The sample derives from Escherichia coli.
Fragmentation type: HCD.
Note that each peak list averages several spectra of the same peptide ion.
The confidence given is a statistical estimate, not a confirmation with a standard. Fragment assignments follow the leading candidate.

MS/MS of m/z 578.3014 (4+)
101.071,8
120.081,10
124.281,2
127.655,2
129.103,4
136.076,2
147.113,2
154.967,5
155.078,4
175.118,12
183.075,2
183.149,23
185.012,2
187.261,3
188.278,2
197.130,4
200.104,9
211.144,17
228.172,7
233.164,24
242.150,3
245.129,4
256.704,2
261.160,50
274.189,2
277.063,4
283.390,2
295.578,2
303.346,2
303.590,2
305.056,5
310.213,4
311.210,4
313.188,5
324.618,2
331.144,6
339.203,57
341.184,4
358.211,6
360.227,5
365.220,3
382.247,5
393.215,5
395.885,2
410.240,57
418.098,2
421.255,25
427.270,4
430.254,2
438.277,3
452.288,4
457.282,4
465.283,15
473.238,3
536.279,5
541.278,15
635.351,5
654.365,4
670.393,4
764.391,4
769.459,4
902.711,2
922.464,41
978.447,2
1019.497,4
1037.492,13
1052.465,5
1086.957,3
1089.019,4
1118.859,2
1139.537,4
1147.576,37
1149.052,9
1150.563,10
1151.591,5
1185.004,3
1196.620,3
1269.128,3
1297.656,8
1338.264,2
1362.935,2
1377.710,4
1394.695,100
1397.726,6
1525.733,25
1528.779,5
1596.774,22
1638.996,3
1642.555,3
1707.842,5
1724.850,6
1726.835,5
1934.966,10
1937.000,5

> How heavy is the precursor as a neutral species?
From (m/z − 1.00728) × 4 we get 2309.176 Da.

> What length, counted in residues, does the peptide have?
20 amino acid residues.

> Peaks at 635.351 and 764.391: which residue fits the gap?
Subtraction gives 129.040, which matches the residue mass of glutamate (E) (129.043).

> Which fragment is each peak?
y1 (175.118); y2 (274.189); y3 (421.255); y4 (536.279); y5 (635.351); y6 (764.391); y8 (922.464); y9 (1037.492); y10 (1150.563); y11 (1297.656); y12 (1394.695); b2 (261.160); b3 (360.227); b4 (457.282); b7 (769.459); b14-H2O (1528.779); a2 (233.164); internal VPL (310.213); internal LQA (313.188); internal PLQ (339.203); internal PFI (358.211); internal PLQA (410.240); internal VPLQ (438.277); internal PFID (473.238); immonium Q (101.071); immonium F (120.081)

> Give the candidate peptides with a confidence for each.
LFVPLQAM[Oxidation]PFIDGTEVDFVR, probability 98%

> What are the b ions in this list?
b2, b3, b4 and b7.